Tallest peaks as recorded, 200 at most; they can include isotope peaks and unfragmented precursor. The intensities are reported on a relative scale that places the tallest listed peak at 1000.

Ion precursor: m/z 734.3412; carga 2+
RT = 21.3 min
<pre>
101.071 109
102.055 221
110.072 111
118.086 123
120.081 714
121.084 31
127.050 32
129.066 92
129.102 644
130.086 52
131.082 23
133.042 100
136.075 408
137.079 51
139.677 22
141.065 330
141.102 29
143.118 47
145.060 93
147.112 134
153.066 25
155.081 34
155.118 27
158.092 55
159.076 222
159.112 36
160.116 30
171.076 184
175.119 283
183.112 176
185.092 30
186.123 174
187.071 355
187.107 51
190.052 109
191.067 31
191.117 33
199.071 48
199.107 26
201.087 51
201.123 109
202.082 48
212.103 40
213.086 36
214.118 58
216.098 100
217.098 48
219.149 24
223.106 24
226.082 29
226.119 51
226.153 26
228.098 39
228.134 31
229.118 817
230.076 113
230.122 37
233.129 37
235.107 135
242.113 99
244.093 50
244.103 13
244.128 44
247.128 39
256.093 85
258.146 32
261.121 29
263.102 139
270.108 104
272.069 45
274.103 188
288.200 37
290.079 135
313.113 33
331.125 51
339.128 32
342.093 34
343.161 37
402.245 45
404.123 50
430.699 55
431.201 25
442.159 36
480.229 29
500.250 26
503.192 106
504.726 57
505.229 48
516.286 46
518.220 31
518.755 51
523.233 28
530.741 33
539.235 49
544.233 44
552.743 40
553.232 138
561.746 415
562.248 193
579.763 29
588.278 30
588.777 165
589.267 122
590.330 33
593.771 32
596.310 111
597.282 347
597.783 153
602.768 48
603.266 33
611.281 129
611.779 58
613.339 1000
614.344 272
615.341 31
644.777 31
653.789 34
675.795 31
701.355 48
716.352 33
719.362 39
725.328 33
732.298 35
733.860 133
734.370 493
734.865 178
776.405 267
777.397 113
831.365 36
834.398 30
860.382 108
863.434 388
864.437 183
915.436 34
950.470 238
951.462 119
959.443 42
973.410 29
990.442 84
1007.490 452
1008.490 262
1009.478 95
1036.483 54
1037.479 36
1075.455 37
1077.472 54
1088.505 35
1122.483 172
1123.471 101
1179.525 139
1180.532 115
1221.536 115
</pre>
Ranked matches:
1) FDKKAEC(cam)ENVEV (99%)
Cleavages seen: 6 of 11; Organism: Phaeodactylum tricornutum; Observed mass: 1466.668 Da
Peaks accounted for:
- 118.086: y1
- 247.128: y2
- 263.102: b2
- 590.330: b5
- 504.726: b8++
- 1122.483: b9
- 561.746: b9++
- 611.281: b10++
- 675.795: b11++
- 229.118: y2-H2O
- 701.355: b6-H2O
- 990.442: b8-H2O
- 552.743: b9-H2O++
- 553.232: b9-NH3++
- 602.768: b10-NH3++
- 235.107: a2
- 725.328: prec-H2O++
- 343.161: int. ENV
- 404.123: int. C(cam)EN
- 503.192: int. C(cam)ENV
- 102.055: Imm-E
- 120.081: Imm-F
- 133.042: Imm-C(cam)
- 121.084: Imm-F isotope
- 230.122: y2-H2O isotope
- 505.229: b8++ isotope
- 562.248: b9++ isotope
- 603.266: b10-NH3++ isotope
- 611.779: b10++ isotope

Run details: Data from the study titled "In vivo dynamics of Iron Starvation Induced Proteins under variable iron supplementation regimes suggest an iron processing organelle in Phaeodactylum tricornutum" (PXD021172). This sample is of Phaeodactylum tricornutum origin. Sample conditions: material: cells. The proteins were cleaved with trypsin. The mass spectrometer was Q Exactive Plus.